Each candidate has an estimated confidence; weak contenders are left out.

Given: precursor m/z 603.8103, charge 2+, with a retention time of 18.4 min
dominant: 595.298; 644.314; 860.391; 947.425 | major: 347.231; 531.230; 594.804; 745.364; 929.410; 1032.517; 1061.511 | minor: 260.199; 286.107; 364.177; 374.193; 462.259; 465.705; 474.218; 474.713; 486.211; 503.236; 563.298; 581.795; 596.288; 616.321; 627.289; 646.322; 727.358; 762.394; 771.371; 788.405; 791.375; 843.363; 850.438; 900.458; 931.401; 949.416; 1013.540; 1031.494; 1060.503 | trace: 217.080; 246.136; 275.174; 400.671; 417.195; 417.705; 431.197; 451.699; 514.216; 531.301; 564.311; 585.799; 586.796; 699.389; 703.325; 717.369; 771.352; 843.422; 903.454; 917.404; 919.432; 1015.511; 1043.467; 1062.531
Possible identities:
  RMNEITDSLK: 99%
Modifications: none | Molecular formula: C49H87N15O18S | Calculated mass: 1205.6074 Da | Bond coverage: 6 of 9 | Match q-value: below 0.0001 | Neutral mass: 1205.606 Da
Assigned peaks: 217.080 int TD, 260.199 y2, 347.231 y3, 364.177 b6-H2O(2+), 374.193 a3, 417.195 int ITDS, 462.259 y4, 465.705 b8-NH3(2+), 474.218 b8(2+), 503.236 a4, 514.216 b4-NH3, 531.230 b4, 563.298 y5, 594.804 prec-H2O(2+), 595.298 prec-NH3(2+), 616.321 a5, 627.289 b5-NH3, 644.314 b5, 717.369 a6, 727.358 b6-H2O, 745.364 b6, 788.405 y7-NH3, 843.363 b7-NH3, 860.391 b7, 919.432 a8, 929.410 b8-H2O, 947.425 b8, 1032.517 y9-H2O, 1043.467 b9-NH3, 1060.503 b9

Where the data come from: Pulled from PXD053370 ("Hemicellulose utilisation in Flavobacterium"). Taxonomy: Flavobacterium sp. F52. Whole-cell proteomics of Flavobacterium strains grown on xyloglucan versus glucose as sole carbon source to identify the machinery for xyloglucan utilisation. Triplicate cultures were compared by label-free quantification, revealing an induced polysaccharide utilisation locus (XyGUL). Conditions of this sample: strain: DSM2064 (UW101); material: whole cells; medium: minimal A medium with xyloglucan. The proteins underwent trypsin digestion. Acquired on Orbitrap Fusion.